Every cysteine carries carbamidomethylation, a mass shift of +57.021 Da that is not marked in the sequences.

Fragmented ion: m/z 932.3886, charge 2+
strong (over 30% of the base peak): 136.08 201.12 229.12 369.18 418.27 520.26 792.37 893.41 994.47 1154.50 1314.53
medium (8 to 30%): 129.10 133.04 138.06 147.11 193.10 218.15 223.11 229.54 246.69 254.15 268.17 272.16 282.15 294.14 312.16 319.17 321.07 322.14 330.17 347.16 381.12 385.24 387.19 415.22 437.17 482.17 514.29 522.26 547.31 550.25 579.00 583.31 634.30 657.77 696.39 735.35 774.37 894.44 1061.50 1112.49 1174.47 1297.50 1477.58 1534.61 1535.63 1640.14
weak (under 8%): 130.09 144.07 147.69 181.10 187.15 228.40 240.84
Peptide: DITGYCCTTGTNCNVK
Posterior probability: 0.99
Runners-up: none in contention
Theoretical neutral mass: 1862.7597 Da
Precursor error: +1.6 ppm
Intensity explained: 67%
Bonds covered: 12 of 15
Neutral mass: 1862.763 Da
Residues the ladder does not order: D1-I2, C13-V15
Explained peaks: {"y10": 1154.50, "a2": 201.12, "y7": 792.37, "y9": 994.47, "y11": 1314.53, "imm. Y": 136.08, "b2": 229.12, "y8": 893.41, "b4-H2O": 369.18, "y4": 520.26, "y13": 1534.61, "y11-NH3": 1297.50, "b3": 330.17, "internal TGYC": 482.17, "b5": 550.25, "b4": 387.19, "imm. C(cam)": 133.04, "y5": 634.30, "y6": 735.35, "y12": 1477.58, "internal ITG": 272.16, "b3-H2O": 312.16, "y11²⁺": 657.77, "internal ITG-H2O": 254.15, "a5": 522.26, "y1": 147.11, "internal TGY": 322.14, "y1-H2O": 129.10, "internal GYC": 381.12, "y1-NH3": 130.09}

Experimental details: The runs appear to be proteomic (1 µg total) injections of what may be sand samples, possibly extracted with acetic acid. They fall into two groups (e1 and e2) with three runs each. Protein digestion was performed with trypsin. Which fragmentation method? HCD.